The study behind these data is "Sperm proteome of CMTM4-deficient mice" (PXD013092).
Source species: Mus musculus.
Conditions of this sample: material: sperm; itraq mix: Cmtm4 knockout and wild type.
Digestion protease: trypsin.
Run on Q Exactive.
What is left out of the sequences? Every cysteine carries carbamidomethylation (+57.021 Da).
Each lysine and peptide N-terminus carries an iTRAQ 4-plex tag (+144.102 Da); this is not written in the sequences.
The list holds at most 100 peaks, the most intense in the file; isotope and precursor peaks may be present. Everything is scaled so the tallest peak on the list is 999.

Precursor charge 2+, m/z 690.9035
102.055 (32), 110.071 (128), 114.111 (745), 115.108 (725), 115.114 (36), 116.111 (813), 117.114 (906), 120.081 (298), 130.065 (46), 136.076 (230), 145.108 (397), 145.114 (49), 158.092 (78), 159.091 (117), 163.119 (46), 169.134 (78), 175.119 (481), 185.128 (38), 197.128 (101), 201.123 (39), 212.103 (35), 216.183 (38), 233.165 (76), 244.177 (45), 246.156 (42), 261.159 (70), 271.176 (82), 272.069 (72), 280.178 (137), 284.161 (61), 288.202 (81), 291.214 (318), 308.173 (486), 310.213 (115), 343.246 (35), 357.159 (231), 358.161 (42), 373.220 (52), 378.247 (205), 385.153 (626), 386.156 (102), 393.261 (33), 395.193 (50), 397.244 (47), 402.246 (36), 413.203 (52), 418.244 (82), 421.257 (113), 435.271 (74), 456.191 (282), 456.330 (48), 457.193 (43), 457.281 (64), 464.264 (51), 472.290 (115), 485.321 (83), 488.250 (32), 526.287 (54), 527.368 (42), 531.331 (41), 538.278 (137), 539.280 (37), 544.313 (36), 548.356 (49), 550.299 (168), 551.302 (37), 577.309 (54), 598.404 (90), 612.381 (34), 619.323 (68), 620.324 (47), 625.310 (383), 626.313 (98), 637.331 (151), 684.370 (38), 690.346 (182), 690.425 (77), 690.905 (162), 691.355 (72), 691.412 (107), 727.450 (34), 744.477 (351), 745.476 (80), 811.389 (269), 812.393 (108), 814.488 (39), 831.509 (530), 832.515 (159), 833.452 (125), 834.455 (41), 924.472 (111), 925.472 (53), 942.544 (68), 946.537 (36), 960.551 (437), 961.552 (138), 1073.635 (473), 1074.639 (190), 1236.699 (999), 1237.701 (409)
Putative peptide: YIESPVLFLR
Certainty: 0.99
Mods: only the fixed ones
Formula: C64[13C]3H105N14[15N]O16
Mass error: -0.7 ppm
Explained intensity: 61%
Backbone bonds with an ion: 8 of 9
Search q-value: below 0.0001
Source protein: Tubulin--tyrosine ligase-like protein 12 (Ttll12, Q3UDE2)
Assignments: 102.055 = imm. E | 114.111 = tag reporter | 115.108 = tag reporter | 115.114 = tag reporter | 116.111 = tag reporter | 117.114 = tag reporter | 120.081 = imm. F | 136.076 = imm. Y | 145.108 = cleaved tag | 158.092 = y1-NH3 | 169.134 = internal PV-CO | 175.119 = y1 | 197.128 = internal PV | 233.165 = internal LF-CO | 261.159 = internal LF | 271.176 = y2-NH3 | 280.178 = a1 | 284.161 = internal SPV | 288.202 = y2 | 308.173 = b1 | 310.213 = internal PVL | 393.261 = a2 | 397.244 = internal SPVL | 413.203 = internal ESPV | 418.244 = y3-NH3 | 421.257 = b2 | 435.271 = y3 | 457.281 = internal PVLF | 531.331 = y4-NH3 | 548.356 = y4 | 550.299 = b3 | 551.302 = b3 M+1 | 619.323 = b4-H2O | 620.324 = b4-H2O M+1 | 637.331 = b4 | 690.905 = precursor²⁺ | 691.412 = precursor²⁺ M+1 | 727.450 = y6-NH3 | 744.477 = y6 | 745.476 = y6 M+1 | 814.488 = y7-NH3 | 831.509 = y7 | 832.515 = y7 M+1 | 833.452 = b6 | 834.455 = b6 M+1 | 942.544 = y8-H2O | 946.537 = b7 | 960.551 = y8 | 961.552 = y8 M+1 | 1073.635 = y9 | 1074.639 = y9 M+1